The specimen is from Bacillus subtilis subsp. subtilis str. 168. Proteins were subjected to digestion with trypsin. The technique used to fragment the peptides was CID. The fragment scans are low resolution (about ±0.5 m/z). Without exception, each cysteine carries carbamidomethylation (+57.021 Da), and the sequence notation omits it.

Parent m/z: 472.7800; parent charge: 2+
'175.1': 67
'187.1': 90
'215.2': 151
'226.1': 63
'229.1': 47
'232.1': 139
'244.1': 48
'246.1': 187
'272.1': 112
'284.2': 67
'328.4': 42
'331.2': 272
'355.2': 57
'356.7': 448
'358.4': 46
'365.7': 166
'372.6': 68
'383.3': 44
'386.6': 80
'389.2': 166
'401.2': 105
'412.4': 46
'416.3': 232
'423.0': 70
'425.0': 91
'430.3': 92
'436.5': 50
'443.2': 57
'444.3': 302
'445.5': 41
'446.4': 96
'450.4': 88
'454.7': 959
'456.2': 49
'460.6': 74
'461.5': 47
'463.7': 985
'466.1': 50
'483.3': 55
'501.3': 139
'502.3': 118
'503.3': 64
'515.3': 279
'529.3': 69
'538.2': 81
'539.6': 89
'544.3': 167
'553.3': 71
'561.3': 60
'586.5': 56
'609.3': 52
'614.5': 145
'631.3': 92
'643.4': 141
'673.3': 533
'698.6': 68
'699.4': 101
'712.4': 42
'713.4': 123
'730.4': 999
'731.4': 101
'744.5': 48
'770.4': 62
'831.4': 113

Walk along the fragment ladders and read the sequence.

Precursor (2+) at m/z 472.7800: neutral mass 943.545 Da.

y series read C-terminus first; origin at water plus a proton (19.018):
y1 175.1: +156.1 = R
y2 232.1: +57.0 = G
y3 331.2: +99.1 = V
y4 444.3: +113.1 = L/I
y5 515.3: +71.0 = A
y6 643.4: +128.1 = K/Q
y7 730.4: +87.0 = S
y8 831.4: +101.0 = T
Spacing between the final y ion and MH+: 113.2 = L/I

b ions read from the N-terminal end; the starting point is a proton (1.007):
b2 215.2: +214.2 = perhaps D + V, or L/I + T (order unknown)
b4 430.3: +215.1 = perhaps K/Q + S, or N + T (order unknown)
b5 501.3: +71.0 = A
b6 614.5: +113.2 = L/I
b7 713.4: +98.9 = V
b8 770.4: +57.0 = G
Remaining mass between the last b ion and MH+ - H2O: 156.1 = R

The peptide assignment is ITSQAIVGR, for which the calculated mass is 943.545 Da. The steps do not tell L from I or K from Q, so the letters chosen there are not shown by the ladders.

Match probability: 0.99
Interpreted peaks: y(1) at 175.1, y(2) at 232.1, y(3) at 331.2, y(4) at 444.3, y(5) at 515.3, y(6) at 643.4, y(7) at 730.4, y(7)^2 at 365.7, y(8) at 831.4, y(8)^2 at 416.3, b(2) at 215.2, b(4) at 430.3, b(5) at 501.3, b(6) at 614.5, b(7) at 713.4, b(8) at 770.4, y(7)-H2O at 712.4, y(7)-H2O^2 at 356.7, b(3)-H2O at 284.2, b(5)-H2O at 483.3, a(2) at 187.1, p-H2O^2 at 463.7, y(4) isotope at 445.5, y(7) isotope at 731.4